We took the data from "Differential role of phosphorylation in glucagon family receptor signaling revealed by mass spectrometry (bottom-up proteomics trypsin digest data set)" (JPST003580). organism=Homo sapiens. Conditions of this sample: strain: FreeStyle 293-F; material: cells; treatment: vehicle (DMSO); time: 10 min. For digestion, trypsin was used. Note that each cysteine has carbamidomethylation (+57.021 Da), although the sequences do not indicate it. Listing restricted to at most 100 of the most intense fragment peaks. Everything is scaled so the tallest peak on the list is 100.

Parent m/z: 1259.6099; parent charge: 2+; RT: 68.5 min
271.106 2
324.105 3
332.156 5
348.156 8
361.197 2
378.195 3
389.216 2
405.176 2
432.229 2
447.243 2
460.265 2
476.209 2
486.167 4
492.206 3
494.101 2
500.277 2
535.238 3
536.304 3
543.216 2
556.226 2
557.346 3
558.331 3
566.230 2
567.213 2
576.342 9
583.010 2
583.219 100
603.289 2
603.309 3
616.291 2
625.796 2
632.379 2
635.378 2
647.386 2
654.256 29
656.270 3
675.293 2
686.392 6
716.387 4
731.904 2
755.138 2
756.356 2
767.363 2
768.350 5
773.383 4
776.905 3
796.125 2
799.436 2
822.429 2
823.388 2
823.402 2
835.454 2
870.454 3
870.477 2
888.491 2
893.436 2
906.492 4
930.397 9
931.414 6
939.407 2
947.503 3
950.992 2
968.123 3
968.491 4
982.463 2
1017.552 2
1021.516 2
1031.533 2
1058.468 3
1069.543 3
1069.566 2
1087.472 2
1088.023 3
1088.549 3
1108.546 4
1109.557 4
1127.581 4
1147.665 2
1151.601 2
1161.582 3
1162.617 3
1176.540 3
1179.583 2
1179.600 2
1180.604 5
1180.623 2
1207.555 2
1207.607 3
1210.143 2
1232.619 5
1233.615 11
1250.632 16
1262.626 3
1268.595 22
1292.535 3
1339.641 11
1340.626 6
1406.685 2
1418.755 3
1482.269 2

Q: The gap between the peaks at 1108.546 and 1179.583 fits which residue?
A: The gap comes to 71.037. The residue that fits is alanine (A), residue mass 71.037.

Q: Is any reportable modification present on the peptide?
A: No, there is none to report.

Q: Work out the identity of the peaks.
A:
486.167 → y_4
583.219 → y_5
654.256 → y_6
930.397 → y_8
1058.468 → y_9
1268.595 → y_11
1339.641 → y_12
378.195 → b_3
576.342 → b_5
835.454 → b_8
906.492 → b_9
1108.546 → b_11
1179.583 → b_12
1250.632 → b_13
558.331 → b_5-H2O
716.387 → b_7-H2O
888.491 → b_9-H2O
1161.582 → b_12-H2O
1232.619 → b_13-H2O
1151.601 → a_12
348.156 → int(PYS)
405.176 → int(PYSG)
686.392 → int(PLQYLA)
1109.557 → b_11 13C

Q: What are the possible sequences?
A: YTIVVSATASDAAPLQYLAPYSGC (prob. 0.98)